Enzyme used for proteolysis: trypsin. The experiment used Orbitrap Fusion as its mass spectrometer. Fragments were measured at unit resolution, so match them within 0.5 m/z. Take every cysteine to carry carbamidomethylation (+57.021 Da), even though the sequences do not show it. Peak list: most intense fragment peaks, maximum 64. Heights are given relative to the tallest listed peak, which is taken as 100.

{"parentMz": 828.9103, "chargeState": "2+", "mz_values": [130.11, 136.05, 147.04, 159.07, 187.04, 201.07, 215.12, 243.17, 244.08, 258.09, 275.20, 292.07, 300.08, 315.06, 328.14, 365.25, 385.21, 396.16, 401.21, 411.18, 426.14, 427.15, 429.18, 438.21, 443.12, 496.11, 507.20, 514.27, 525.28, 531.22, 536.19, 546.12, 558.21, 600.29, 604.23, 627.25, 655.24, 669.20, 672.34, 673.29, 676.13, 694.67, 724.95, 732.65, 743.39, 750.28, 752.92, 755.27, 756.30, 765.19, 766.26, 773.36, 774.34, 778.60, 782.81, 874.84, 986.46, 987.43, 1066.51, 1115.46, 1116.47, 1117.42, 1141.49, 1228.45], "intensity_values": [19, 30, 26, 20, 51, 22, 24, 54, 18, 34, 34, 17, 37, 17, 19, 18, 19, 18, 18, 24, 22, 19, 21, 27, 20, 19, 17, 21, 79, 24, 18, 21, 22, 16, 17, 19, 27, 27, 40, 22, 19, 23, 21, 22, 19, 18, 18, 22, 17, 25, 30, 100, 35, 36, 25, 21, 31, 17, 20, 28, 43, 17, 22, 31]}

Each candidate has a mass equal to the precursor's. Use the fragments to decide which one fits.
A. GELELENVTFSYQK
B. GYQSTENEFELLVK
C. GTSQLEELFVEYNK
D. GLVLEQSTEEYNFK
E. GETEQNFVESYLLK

Answer: A (GELELENVTFSYQK).

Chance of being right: 99%
Labelled peaks:
136.05 imm Y
147.04 y1
159.07 a2
187.04 b2
258.09 y2-17
275.20 y2
300.08 b3
401.21 a4
411.18 b4-18
429.18 b4
438.21 y3
507.20 y4-18
514.27 a5
525.28 y4
558.21 y9^2
655.24 y5-17
672.34 y5
673.29 y5 isotope
773.36 y6
774.34 y6 isotope
986.46 y8
987.43 y8 isotope
1115.46 y9 or b10-17
1228.45 y10